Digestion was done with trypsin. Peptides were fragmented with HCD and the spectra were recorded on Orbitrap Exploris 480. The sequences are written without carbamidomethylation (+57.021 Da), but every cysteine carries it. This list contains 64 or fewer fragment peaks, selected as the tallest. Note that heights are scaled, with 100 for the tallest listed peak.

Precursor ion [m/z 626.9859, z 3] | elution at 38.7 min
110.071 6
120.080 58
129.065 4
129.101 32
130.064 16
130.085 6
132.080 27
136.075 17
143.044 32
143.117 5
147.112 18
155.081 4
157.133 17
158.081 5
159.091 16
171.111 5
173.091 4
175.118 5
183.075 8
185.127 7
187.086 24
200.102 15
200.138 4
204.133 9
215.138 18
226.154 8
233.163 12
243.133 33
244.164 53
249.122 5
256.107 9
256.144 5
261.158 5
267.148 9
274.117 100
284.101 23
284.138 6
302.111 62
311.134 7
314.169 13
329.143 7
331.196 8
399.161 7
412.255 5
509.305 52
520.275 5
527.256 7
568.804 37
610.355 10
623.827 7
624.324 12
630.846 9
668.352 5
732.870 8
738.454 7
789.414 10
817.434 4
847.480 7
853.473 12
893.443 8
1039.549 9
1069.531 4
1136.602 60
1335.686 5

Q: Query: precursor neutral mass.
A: Computed: 1877.936 Da. Method: (m/z − 1.00728) × 3.

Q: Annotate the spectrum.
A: 129.101 y1-H2O, 130.085 y1-NH3, 147.112 y1, 159.091 Imm-W, 200.102 internal AQ, 215.138 internal LE-CO, 226.154 y2-H2O, 243.133 internal LE, 244.164 y2, 256.144 internal PW-CO, 274.117 a2, 284.101 b2-H2O, 284.138 internal PW, 302.111 b2, 311.134 internal EAQ-H2O, 314.169 internal LEA, 329.143 internal EAQ, 399.161 internal PWD, 412.255 y4, 509.305 y5, 520.275 y9 2+, 527.256 internal PWDK, 568.804 y10 2+, 610.355 y6, 623.827 y11-H2O 2+, 624.324 y11-NH3 2+, 668.352 y12 2+, 732.870 y13 2+, 789.414 y14 2+, 853.473 y8, 1039.549 y9, 1136.602 y10, 1335.686 y12

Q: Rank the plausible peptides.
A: DWLEAQPWDKTPPAPK, probability 99%

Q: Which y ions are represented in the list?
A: y1, y2, y4, y5, y6, y8, y9, y10, y12, y13 and y14.

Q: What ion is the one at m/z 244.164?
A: The signal at m/z 244.164 corresponds to y2, namely the last 2 residues (PK), charge 1+.